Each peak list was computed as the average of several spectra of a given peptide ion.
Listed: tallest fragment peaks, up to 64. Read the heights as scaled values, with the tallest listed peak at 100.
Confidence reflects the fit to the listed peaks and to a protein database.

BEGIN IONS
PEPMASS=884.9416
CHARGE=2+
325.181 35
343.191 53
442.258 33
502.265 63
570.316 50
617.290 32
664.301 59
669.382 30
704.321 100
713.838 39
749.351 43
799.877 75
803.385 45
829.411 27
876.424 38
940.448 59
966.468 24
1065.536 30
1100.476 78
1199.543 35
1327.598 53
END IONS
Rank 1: GITAVGAVC[Carbamidomethyl]HVSDAQQR
Assignment confidence: confident
Next best: none
Mods: carbamidomethylation on C9
Formula: C72H121N25O25S
Monoisotopic mass: 1767.8686 Da
Explained intensity: 100%
Stretches of unproven order: G1-I2, G6-A7, A14-R17
Fragment ions:
ion	m/z
b_4-H2O	325.181
b_4	343.191
b_5	442.258
y_4	502.265
b_7	570.316
y_5	617.290
y_12^2	664.301
b_8	669.382
y_6	704.321
y_13^2	713.838
y_14^2	749.351
y_15^2	799.877
y_7	803.385
b_9	829.411
precursor-NH3^2	876.424
y_8	940.448
b_10	966.468
b_11	1065.536
y_9	1100.476
y_10	1199.543
y_12	1327.598

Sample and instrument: The biological source of the sample is Zea mays. Fragmentation used: CID.